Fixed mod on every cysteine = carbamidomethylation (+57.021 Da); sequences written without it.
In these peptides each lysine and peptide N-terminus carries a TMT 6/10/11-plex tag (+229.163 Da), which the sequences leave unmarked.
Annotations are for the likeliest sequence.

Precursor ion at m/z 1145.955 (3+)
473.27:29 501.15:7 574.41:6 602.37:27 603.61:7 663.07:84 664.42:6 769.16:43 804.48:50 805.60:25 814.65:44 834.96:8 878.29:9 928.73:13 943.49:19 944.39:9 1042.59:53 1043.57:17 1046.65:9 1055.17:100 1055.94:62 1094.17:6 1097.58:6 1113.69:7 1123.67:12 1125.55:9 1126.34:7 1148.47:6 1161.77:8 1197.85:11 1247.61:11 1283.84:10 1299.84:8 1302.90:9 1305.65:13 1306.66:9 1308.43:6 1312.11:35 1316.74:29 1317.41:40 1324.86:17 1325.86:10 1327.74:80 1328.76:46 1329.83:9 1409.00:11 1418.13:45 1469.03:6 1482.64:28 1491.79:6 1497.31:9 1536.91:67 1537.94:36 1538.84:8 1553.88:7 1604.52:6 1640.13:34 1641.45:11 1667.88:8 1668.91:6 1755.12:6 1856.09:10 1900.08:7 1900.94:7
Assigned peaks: 473.27 (y2 +PK), 804.48 (y5 +PSF), 1161.77 (y6 +K), 1324.86 (y7 +Y), 663.07 (y7(2+)), 1536.91 (y9 +PD), 769.16 (y9(2+)), 1667.88 (y10 +M), 834.96 (y10(2+)), 1755.12 (y11 +S), 878.29 (y11(2+)), 1856.09 (y12 +T), 928.73 (y12(2+)), 1055.17 (y15(2+) +PGV), 1148.47 (y16(2+) +W), 1197.85 (y17(2+) +V), 1247.61 (y18(2+) +V), 1312.11 (y19(2+) +E), 1418.13 (y21(2+) +PD), 602.37 (b4), 814.65 (b6 +PD), 943.49 (b7 +E), 1042.59 (b8 +V), 1327.74 (b10 +VW), 664.42 (b10(2+)), 1900.08 (b16), 1316.74 (b20(2+)), 1482.64 (b23(2+) +PSF), 1302.90 (y19-18(2+)), 1123.67 (b9-18), 574.41 (a4), 1113.69 (a9), 1409.00 (b22(2+) or y21-18(2+)), 805.60 (y5 iso1), 944.39 (b7 iso1), 1043.57 (b8 iso1), 1325.86 (y7 iso1), 1328.76 (b10 iso1), 1537.94 (y9 iso1), 1668.91 (y10 iso1), 1900.94 (b16 iso1)
Peptide call: TLGTPDEVVWPGVTSMPDYKPSFPK (confidence 99%)
Backbone bonds with an ion: 14 of 24; Organism: Homo sapiens

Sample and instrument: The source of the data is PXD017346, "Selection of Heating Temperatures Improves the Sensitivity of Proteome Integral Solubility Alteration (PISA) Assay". The sample was obtained from Homo sapiens. Sample conditions: material: cell line lysate. The digest was prepared with trypsin. Note that the data were acquired on Orbitrap Fusion with CID fragmentation. Fragments were measured at unit resolution, so match them within 0.5 m/z.